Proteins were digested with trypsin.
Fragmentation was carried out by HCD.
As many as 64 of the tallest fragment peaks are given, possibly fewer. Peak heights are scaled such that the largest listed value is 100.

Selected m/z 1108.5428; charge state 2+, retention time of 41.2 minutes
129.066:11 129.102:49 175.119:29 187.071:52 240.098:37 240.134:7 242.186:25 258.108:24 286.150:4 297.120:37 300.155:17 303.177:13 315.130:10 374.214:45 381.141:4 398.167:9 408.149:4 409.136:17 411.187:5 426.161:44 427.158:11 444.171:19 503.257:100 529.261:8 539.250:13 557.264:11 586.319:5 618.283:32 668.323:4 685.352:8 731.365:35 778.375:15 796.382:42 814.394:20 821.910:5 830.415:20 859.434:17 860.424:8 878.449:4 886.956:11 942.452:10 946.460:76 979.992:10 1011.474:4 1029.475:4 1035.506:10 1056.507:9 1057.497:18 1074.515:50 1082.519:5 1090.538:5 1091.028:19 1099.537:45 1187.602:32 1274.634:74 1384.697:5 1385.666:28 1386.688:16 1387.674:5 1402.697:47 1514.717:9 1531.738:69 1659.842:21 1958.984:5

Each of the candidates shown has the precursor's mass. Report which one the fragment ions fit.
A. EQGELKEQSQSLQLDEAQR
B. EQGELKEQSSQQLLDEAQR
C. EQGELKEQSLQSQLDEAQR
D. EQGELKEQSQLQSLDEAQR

It's C: EQGELKEQSLQSQLDEAQR. In terms of matched b and y ions, the counts are 24 for A, 23 for B, 26 for C and 24 for D.

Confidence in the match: 99%
Ion assignments: 175.119 y1; 303.177 y2; 374.214 y3; 503.257 y4; 618.283 y5; 731.365 y6; 859.434 y7; 946.460 y8; 1074.515 y9; 1187.602 y10; 1274.634 y11; 1402.697 y12; 1531.738 y13; 1659.842 y14; 830.415 y14++; 886.956 y15++; 1958.984 y17; 979.992 y17++; 258.108 b2; 315.130 b3; 444.171 b4; 557.264 b5; 685.352 b6; 814.394 b7; 942.452 b8; 1029.475 b9; 286.150 y2-NH3; 1056.507 y9-H2O; 1057.497 y9-NH3; 1384.697 y12-H2O; 1385.666 y12-NH3; 1514.717 y13-NH3; 821.910 y14-NH3++; 878.449 y15-NH3++; 1035.506 y18-NH3++; 240.098 b2-H2O; 297.120 b3-H2O; 426.161 b4-H2O; 539.250 b5-H2O; 668.323 b6-NH3; 796.382 b7-H2O; 1011.474 b9-H2O; 529.261 a5; 1099.537 prec-H2O++; 187.071 internal-GE; 242.186 internal-LK; 300.155 internal-GEL